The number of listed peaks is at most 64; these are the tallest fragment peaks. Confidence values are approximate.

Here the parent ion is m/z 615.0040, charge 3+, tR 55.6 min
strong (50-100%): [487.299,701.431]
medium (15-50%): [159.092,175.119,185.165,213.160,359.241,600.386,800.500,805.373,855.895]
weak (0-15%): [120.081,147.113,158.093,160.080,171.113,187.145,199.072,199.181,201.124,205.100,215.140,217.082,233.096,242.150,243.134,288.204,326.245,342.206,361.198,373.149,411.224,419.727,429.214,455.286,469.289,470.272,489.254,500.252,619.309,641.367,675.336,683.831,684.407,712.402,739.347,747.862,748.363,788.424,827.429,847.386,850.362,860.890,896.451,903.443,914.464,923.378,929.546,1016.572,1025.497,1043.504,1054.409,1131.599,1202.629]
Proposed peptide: LVLEWADSEVTLQALR, confident
Chemical formula: C83H135N21O26
Calculated mass: 1841.9887 Da
Intensity explained: 72%
Bonds covered: 14 of 15
Protein: Probable RNA-binding protein 19 (RBM19, Q9Y4C8)
Position in protein: 905-920
Protein's organism: Homo sapiens
Residues whose order the peaks leave open: L1-V2
Fragment matches: 175.119 = y1, 288.204 = y2, 359.241 = y3, 487.299 = y4, 600.386 = y5, 701.431 = y6, 800.500 = y7, 929.546 = y8, 1016.572 = y9, 1131.599 = y10, 1202.629 = y11, 213.160 = b2, 326.245 = b3, 455.286 = b4, 641.367 = b5, 712.402 = b6, 827.429 = b7, 914.464 = b8, 1043.504 = b9, 158.093 = y1-17, 469.289 = y4-18, 470.272 = y4-17, 684.407 = y6-17, 896.451 = b8-18, 1025.497 = b9-18, 185.165 = a2, 187.145 = internal-TL-28, 199.072 = internal-SE-18, 201.124 = internal-VT, 215.140 = internal-TL, 217.082 = internal-SE, 242.150 = internal-LQ, 243.134 = internal-LE, 342.206 = internal-VLE, 373.149 = internal-WAD, 429.214 = internal-LEW, 500.252 = internal-LEWA, 159.092 = immonium W

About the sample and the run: In terms of species, the sample is from Homo sapiens. Peptides were generated by digestion with trypsin. Fragmentation technique: HCD.